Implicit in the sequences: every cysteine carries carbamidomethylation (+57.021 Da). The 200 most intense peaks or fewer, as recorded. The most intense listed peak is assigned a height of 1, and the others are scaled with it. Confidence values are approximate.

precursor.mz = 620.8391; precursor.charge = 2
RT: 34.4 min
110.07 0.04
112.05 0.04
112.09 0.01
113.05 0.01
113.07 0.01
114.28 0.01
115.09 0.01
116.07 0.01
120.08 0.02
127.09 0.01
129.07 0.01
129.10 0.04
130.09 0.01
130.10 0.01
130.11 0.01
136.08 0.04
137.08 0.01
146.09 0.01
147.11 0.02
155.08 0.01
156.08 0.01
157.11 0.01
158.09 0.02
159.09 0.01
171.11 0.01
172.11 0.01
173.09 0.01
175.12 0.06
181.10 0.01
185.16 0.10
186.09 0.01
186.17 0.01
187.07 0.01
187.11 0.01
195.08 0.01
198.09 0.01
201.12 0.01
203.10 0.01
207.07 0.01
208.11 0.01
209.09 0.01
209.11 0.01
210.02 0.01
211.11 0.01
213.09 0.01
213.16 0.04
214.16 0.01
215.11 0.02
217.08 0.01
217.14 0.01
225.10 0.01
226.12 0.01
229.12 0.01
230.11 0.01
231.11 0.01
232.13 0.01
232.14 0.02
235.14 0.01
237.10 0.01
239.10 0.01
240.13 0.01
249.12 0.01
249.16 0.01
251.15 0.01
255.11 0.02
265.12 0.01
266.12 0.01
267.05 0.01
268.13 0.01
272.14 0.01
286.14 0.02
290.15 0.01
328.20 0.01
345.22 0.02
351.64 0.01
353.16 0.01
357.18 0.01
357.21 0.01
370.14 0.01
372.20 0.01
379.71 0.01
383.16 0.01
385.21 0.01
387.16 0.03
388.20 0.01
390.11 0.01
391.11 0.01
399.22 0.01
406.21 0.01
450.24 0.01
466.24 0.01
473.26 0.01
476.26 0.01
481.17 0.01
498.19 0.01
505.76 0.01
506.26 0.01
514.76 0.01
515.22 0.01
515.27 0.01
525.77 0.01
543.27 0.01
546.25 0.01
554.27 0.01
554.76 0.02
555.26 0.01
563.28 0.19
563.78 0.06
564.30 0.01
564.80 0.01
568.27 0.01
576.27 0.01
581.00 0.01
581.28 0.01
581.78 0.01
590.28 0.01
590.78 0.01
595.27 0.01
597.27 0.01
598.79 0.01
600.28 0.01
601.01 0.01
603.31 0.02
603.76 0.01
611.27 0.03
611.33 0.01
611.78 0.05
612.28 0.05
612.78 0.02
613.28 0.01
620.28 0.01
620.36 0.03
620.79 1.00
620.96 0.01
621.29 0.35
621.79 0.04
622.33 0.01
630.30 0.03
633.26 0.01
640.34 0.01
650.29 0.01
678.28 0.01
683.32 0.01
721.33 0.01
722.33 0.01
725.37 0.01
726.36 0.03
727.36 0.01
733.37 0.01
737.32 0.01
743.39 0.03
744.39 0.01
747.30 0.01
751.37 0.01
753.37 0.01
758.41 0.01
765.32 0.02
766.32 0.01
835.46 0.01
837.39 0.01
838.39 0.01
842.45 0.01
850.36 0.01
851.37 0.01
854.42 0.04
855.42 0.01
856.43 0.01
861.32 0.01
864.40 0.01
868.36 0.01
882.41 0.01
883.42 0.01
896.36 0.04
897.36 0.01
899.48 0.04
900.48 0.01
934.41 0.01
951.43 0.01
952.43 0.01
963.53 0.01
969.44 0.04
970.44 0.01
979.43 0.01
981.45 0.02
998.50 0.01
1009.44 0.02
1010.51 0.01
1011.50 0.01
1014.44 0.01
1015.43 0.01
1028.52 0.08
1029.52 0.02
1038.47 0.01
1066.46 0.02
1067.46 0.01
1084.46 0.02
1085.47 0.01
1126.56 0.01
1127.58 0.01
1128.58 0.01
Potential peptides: {"IVEGVISHQMK": "98%"}
PTMs: none | Formula: C54H93N15O16S | Monoisotopic mass: 1239.6645 Da | Mass error: -0.7 ppm | Explained intensity: 18% | Neutral mass: 1239.664 Da
Explained peaks: Imm-H = 110.07, y_1-H2O = 129.10, y_1-NH3 = 130.09, y_1-H2O 13C = 130.11, y_1 = 147.11, a_2 = 185.16, a_2 13C = 186.17, b_2 = 213.16, b_2 13C = 214.16, internal VEG-H2O = 268.13, internal VEG = 286.14, internal SHQ = 353.16, internal GVIS = 357.21, y_6²⁺ = 372.20, internal VEGV = 385.21, y_3-H2O = 388.20, b_4 = 399.22, y_3 = 406.21, y_8²⁺ = 450.24, internal ISHQ = 466.24, b_9-H2O²⁺ = 473.26, y_9-H2O²⁺ = 505.76, y_9-H2O²⁺ 13C = 506.26, y_9²⁺ = 514.76, y_9²⁺ 13C = 515.27, y_4 = 543.27, y_10²⁺ = 564.30, y_10²⁺ 13C = 564.80, y_5 = 630.30, y_6-H2O = 725.37, y_6-NH3 = 726.36, y_6-NH3 13C = 727.36, y_6 = 743.39, y_6 13C = 744.39, b_8 = 835.46, y_7 = 842.45, y_8 = 899.48, y_8 13C = 900.48, b_9 = 963.53, y_9-H2O = 1010.51, y_9-H2O 13C = 1011.50, y_9 = 1028.52, y_9 13C = 1029.52, y_10 = 1127.58, y_10 13C = 1128.58

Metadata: Experimental condition: organism: Brassica napus; material: rapeseed protein isolate; extract: alkaline extraction, acid precipitation, soluble at pH 7.2, ultrafiltration 3 kDa. The proteins had been digested by trypsin. Data were collected with HCD fragmentation on Orbitrap Exploris 480.